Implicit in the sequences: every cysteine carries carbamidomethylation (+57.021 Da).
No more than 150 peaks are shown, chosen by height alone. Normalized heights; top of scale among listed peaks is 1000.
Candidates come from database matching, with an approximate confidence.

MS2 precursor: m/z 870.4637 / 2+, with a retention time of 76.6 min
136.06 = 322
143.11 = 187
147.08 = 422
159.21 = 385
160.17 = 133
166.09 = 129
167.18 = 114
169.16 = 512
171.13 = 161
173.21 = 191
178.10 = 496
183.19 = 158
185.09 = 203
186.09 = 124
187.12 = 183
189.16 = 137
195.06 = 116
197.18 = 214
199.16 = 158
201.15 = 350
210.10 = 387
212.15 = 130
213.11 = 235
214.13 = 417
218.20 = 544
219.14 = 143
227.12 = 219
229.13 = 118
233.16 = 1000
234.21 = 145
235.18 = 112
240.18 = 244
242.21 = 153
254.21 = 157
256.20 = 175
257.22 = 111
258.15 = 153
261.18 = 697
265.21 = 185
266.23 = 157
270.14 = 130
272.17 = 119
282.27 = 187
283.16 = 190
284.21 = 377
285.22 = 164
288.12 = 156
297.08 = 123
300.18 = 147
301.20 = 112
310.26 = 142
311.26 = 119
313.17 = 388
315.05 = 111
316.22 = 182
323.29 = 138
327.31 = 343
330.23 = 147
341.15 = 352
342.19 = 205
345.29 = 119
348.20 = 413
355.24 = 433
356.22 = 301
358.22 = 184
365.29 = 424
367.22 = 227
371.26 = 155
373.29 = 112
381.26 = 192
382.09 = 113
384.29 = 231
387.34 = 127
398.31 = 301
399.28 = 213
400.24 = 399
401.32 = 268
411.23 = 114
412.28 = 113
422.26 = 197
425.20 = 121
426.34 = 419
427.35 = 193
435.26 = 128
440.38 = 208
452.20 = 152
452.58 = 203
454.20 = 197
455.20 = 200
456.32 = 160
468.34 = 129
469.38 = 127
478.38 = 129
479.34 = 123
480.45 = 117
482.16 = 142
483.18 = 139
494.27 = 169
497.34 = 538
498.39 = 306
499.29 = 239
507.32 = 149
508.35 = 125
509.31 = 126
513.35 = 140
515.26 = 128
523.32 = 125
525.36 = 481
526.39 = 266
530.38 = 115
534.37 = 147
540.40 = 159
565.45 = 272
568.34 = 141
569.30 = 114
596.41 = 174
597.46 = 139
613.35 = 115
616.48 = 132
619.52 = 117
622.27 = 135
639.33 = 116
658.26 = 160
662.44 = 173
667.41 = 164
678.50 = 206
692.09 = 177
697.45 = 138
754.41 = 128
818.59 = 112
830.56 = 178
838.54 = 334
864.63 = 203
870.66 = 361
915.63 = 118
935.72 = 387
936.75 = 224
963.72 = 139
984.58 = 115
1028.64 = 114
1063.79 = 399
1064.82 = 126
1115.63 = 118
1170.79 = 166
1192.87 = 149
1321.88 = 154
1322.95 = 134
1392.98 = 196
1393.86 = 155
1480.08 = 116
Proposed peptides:
1) M[+15.9949]LSAEEKASVLSLFAK (confidence 99%)
Modifications: oxidation on M1 | Chemical formula: C77H130N18O25S | Monoisotopic mass: 1738.9175 Da | Precursor mass error: -2.7 ppm | Share of listed intensity explained: 20% | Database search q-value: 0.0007
Identified fragments: 147.08 y1, 218.20 y2, 233.16 a2, 261.18 b2, 330.23 b3-H2O, 348.20 b3, 365.29 y3, 468.34 y9++, 478.38 y4, 565.45 y5, 678.50 y6, 864.63 y8, 935.72 y9, 936.75 y9 isotope, 1063.79 y10, 1064.82 y10 isotope, 1192.87 y11, 1321.88 y12, 1322.95 y12 isotope

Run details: Proteins were subjected to digestion with trypsin. The peptide ions were fragmented by HCD. The fragment scans are low resolution (about ±0.5 m/z).